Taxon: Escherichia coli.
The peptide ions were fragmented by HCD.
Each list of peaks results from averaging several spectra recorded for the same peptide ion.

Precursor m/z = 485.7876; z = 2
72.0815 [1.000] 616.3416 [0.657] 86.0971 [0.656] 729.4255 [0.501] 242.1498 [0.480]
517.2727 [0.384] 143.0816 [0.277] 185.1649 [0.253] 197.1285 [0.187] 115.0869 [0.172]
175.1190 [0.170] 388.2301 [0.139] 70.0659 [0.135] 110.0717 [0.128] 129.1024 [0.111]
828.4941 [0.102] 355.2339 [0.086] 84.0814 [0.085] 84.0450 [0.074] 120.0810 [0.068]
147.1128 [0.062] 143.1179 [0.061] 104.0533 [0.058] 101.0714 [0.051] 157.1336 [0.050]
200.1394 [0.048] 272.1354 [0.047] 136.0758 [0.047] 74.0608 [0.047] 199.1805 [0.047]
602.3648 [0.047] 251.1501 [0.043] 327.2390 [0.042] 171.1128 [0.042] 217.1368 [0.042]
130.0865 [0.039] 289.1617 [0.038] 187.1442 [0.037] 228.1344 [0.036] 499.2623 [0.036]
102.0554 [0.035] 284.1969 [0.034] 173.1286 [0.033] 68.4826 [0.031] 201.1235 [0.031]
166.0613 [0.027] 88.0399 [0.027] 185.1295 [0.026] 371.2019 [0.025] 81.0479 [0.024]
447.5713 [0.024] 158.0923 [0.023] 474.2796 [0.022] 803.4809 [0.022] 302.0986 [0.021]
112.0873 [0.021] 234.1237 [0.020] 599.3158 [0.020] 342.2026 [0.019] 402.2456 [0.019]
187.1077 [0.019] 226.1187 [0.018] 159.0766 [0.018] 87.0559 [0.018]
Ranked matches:
1. AAVLVEVNR	very strong, 99%
PTMs: none
Monoisotopic mass: 969.5607 Da
Matched intensity: 72%
Bonds covered: 7 of 8
From protein: Dipeptide transport system permease protein DppC (dppC, P0AEG1)
Protein's organism: Escherichia coli
Order not fixed by the main ion series: none
Assigned peaks:
72.0815 [1.000](V immonium) 616.3416 [0.657](y5) 86.0971 [0.656](L/I immonium) 729.4255 [0.501](y6) 242.1498 [0.480](b3)
517.2727 [0.384](y4) 143.0816 [0.277](b2) 185.1649 [0.253](none) 197.1285 [0.187](none) 115.0869 [0.172](a2)
175.1190 [0.170](y1) 388.2301 [0.139](y3) 70.0659 [0.135](none) 110.0717 [0.128](none) 129.1024 [0.111](none)
828.4941 [0.102](y7) 355.2339 [0.086](b4) 84.0814 [0.085](none) 84.0450 [0.074](E-H2O immonium) 120.0810 [0.068](none)
147.1128 [0.062](none) 143.1179 [0.061](int AV-CO) 104.0533 [0.058](none) 101.0714 [0.051](none) 157.1336 [0.050](none)
200.1394 [0.048](none) 272.1354 [0.047](y2-NH3) 136.0758 [0.047](none) 74.0608 [0.047](none) 199.1805 [0.047](none)
602.3648 [0.047](none) 251.1501 [0.043](none) 327.2390 [0.042](a4) 171.1128 [0.042](int AV) 217.1368 [0.042](none)
130.0865 [0.039](none) 289.1617 [0.038](y2) 187.1442 [0.037](none) 228.1344 [0.036](none) 499.2623 [0.036](y4-H2O)
102.0554 [0.035](E immonium) 284.1969 [0.034](int AVL) 173.1286 [0.033](none) 68.4826 [0.031](none) 201.1235 [0.031](none)
166.0613 [0.027](none) 88.0399 [0.027](none) 185.1295 [0.026](none) 371.2019 [0.025](y3-NH3) 81.0479 [0.024](none)
447.5713 [0.024](none) 158.0923 [0.023](y1-NH3) 474.2796 [0.022](none) 803.4809 [0.022](none) 302.0986 [0.021](none)
112.0873 [0.021](R-NH3 immonium) 234.1237 [0.020](none) 599.3158 [0.020](y5-NH3) 342.2026 [0.019](int LVE) 402.2456 [0.019](none)
187.1077 [0.019](none) 226.1187 [0.018](none) 159.0766 [0.018](none) 87.0559 [0.018](N immonium)